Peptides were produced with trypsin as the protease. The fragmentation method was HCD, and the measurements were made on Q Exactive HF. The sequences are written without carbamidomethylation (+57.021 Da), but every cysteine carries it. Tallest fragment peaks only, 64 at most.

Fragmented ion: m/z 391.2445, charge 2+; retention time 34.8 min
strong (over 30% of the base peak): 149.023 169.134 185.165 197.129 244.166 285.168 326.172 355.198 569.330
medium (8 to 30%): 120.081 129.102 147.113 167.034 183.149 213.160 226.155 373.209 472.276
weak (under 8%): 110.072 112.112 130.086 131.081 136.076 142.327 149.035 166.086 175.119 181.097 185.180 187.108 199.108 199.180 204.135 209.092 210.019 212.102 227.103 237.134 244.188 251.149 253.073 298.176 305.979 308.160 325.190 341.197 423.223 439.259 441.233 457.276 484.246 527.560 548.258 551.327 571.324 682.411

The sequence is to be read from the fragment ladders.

Given a precursor m/z of 391.2445 and a charge of 2+, the neutral mass equals 780.474 Da.

y-ion ladder, read starting at the C-terminus, from H2O plus a proton (19.018):
y1 147.113: +128.095 = K
y2 244.166: +97.053 = P
y3 373.209: +129.043 = E
y4 472.276: +99.067 = V
y5 569.330: +97.054 = P
y6 682.411: +113.081 = L/I
From the final y ion to the whole peptide (MH+): 99.07 = V

The match is the peptide VLPVEPK. Its calculated mass is 780.475 Da. Caveat: nothing in these steps tells L from I.

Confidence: almost certain
Peak annotations: 129.102 [y1-H2O] | 130.086 [y1-NH3] | 147.113 [y1] | 169.134 [internal PV-CO] | 185.165 [a2] | 197.129 [internal PV] | 199.108 [internal EP-CO] | 209.092 [internal EP-H2O] | 213.160 [b2] | 226.155 [y2-H2O] | 227.103 [internal EP] | 244.166 [y2] | 285.168 [y5^2] | 308.160 [internal PVE-H2O] | 326.172 [internal PVE] | 355.198 [y3-H2O] | 373.209 [y3] | 423.223 [internal PVEP] | 472.276 [y4] | 569.330 [y5] | 682.411 [y6]